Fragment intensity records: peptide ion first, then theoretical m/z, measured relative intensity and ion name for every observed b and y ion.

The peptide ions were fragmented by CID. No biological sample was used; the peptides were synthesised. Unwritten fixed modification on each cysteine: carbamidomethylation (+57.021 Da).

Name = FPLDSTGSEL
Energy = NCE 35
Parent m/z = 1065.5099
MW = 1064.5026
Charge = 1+
"mz","height [%]","Annotation"
"934.415","100","b9"
"473.239","41","b4"
"918.441","19","y9"
"805.373","17","b8"
"560.271","16","b5"
"718.341","14","b7"
"821.389","13","y8"
"661.319","11","b6"
"593.278","8","y6"
"708.305","7","y7"
"506.246","5","y5"
"358.213","2","b3"

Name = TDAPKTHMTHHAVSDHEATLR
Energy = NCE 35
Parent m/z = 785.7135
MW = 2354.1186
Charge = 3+
"mz","height [%]","Annotation"
"714.346","100","b13++"
"726.389","18","y6"
"921.937","18","y16++"
"1027.517","18","y9"
"618.310","17","y11++"
"871.413","15","y15++"
"928.448","15","y8"
"1098.554","14","y10"
"1034.511","13","y18++"
"664.812","11","b12++"
"815.376","11","b15++"
"629.293","9","b11++"
"737.363","7","y13++"
"686.839","6","y12++"
"1120.520","5","b10"
"460.288","4","y4"
"549.781","4","y10++"
"802.884","4","y14++"
"841.416","4","y7"
"948.426","4","b17++"
"985.984","4","y17++"
"589.330","3","y5"
"983.945","3","b18++"
"1070.029","3","y19++"
"1235.613","3","y11"
"363.698","2","y6++"
"751.373","2","b7"
"882.414","2","b8"
"883.905","2","b16++"
"983.461","2","b9"
"1091.011","2","b20++"
"514.262","1","y9++"
"614.314","1","b6"

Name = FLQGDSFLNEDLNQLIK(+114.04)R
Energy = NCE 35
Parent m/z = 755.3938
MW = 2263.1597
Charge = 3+
"mz","height [%]","Annotation"
"938.482","100","y15++"
"1002.511","43","y16++"
"735.407","12","y11++"
"530.341","11","y3"
"852.457","11","y13++"
"417.257","9","y2"
"643.425","8","y4"
"261.160","7","b2"
"499.809","6","y7++"
"909.971","6","y14++"
"389.218","5","b3"
"678.865","5","y10++"
"885.526","5","y6"
"561.267","4","b5"
"771.484","4","y5"
"808.941","4","y12++"
"1059.053","4","y17++"
"795.367","3","b7"
"908.451","3","b8"
"1022.494","3","b9"
"443.267","2","y6++"
"557.322","2","y8++"
"621.844","2","y9++"
"648.299","2","b6"
"998.611","2","y7"
"1045.531","2","b17++"
"1113.637","2","y8"
"1266.564","2","b11"
"1151.537","1","b10"
"1379.648","1","b12"

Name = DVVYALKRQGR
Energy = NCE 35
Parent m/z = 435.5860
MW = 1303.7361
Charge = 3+
"mz","height [%]","Annotation"
"545.828","100","y9++"
"496.293","44","y8++"
"215.103","9","b2"
"414.762","8","y7++"
"314.171","2","b3"
"379.243","2","y6++"
"537.309","1","b9++"

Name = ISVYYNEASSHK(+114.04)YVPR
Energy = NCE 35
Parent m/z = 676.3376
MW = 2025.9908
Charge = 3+
"mz","height [%]","Annotation"
"864.410","100","y13++"
"913.500","74","y6"
"782.879","72","y12++"
"701.347","43","y11++"
"957.461","38","y15++"
"644.326","17","y10++"
"579.804","15","y9++"
"544.286","9","y8++"
"500.770","6","y7++"
"272.172","5","y2"
"878.420","5","b14++"
"201.123","4","b2"
"457.254","4","y6++"
"463.255","4","b4"
"534.303","4","y4"
"626.318","4","b5"
"747.355","4","b12++"
"300.192","3","b3"
"776.441","3","y5"
"940.441","3","b8"
"371.240","2","y3"
"740.361","2","b6"
"828.886","2","b13++"
"869.404","2","b7"
"388.724","1","y5++"
"1000.532","1","y7"

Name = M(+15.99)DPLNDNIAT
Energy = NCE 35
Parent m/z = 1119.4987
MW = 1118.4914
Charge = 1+
"mz","height [%]","Annotation"
"929.403","100","b8"
"1000.440","75","b9"
"857.436","32","y8"
"702.276","7","b6"
"816.319","7","b7"
"587.249","4","b5"
"647.299","3","y6"
"972.463","3","y9"
"473.206","1","b4"

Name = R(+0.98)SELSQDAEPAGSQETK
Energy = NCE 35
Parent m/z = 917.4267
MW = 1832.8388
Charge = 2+
"mz","height [%]","Annotation"
"817.369","100","b7"
"1017.448","25","b9"
"946.448","16","y9"
"1347.602","14","y13"
"1132.512","13","y11"
"649.315","11","y6"
"1260.570","6","y12"
"592.294","3","y5"
"838.884","3","y16++"
"888.406","3","b8"
"487.251","2","b4"
"505.262","2","y4"
"730.847","2","y14++"
"795.368","2","y15++"
"1185.538","2","b11"
"1460.686","2","y14"
"374.167","1","b3"
"720.352","1","y7"
"1242.560","1","b12"
"1329.592","1","b13"
"1586.693","1","b15"
"1687.741","1","b16"

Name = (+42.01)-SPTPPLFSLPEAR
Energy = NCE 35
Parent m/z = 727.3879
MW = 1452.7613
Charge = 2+
"mz","height [%]","Annotation"
"563.816","100","y10++"
"662.867","81","y12++"
"472.251","13","y4"
"1126.625","13","y10"
"672.367","9","y6"
"782.408","7","b7"
"819.436","5","y7"
"982.524","4","b9"
"585.336","3","y5"
"1029.573","3","y9"
"328.150","2","b3"
"635.340","2","b6"
"869.440","2","b8"
"246.156","1","y2"
"614.340","1","y11++"